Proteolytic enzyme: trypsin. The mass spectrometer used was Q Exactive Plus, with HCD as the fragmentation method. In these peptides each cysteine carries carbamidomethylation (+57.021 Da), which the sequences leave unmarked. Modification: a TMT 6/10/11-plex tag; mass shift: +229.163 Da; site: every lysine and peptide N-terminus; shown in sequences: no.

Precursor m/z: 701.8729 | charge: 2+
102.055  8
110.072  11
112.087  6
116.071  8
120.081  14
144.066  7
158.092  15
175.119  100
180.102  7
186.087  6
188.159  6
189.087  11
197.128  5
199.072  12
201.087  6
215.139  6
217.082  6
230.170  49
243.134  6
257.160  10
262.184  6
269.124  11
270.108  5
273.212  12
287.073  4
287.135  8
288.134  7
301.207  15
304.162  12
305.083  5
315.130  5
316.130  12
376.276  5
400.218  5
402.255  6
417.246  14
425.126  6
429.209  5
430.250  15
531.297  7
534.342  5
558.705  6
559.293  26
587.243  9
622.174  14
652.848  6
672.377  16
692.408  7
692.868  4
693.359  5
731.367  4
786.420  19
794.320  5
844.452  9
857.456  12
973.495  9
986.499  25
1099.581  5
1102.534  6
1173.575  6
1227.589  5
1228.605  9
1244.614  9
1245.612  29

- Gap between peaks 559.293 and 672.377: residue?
  The gap is 113.084, which matches leucine or isoleucine (L/I), residue mass 113.084.

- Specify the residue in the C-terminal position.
  Arginine, i.e. R.

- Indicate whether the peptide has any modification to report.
  No.

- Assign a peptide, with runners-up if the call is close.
  AEEINAEIER
Estimated probability: 99%

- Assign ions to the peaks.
  - 102.055: imm E
- 112.087: imm R-NH3
- 158.092: y1-NH3
- 175.119: y1
- 186.087: int. NA
- 201.087: int. AE
- 215.139: int. EI-CO
- 230.170: whole tag
- 243.134: int. EI
- 273.212: a1
- 287.135: y2-NH3
- 301.207: b1
- 304.162: y2
- 315.130: int. NAE
- 400.218: y3-NH3
- 402.255: a2
- 417.246: y3
- 430.250: b2
- 531.297: a3
- 559.293: b3
- 672.377: b4
- 692.868: prec-H2O++
- 693.359: prec-NH3++
- 731.367: y6
- 786.420: b5
- 844.452: y7
- 857.456: b6
- 973.495: y8
- 986.499: b7
- 1099.581: b8
- 1102.534: y9

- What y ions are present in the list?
  y1, y2, y3, y6, y7, y8 and y9.

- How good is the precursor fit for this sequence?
  Calc. m/z 701.8724, error +0.7 ppm.